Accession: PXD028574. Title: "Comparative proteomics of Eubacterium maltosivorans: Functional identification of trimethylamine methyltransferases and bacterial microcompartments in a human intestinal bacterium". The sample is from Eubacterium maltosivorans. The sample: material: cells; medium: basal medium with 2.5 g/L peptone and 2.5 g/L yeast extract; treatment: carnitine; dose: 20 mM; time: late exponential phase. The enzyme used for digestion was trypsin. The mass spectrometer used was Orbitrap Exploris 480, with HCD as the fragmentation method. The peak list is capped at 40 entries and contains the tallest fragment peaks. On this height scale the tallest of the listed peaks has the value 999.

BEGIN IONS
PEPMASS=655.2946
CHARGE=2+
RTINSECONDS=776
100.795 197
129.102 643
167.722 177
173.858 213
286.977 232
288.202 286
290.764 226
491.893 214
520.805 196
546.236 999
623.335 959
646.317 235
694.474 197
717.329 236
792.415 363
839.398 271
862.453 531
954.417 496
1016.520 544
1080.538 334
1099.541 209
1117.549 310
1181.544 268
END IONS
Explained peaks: 546.24 [y9^2+] | 954.42 [y8] | 839.40 [y7] | 717.33 [b6]
Match: FAHDFVSSEDR
Probability: 90%
Mods: none
Theoretical neutral mass: 1308.5735 Da
Explained intensity: 24%
Cleavages seen: 4 of 10
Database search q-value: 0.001
Species: Eubacterium maltosivorans
Observed mass: 1308.575 Da
Residues the ladder does not order: F1-A2, F5-V6, S7-R11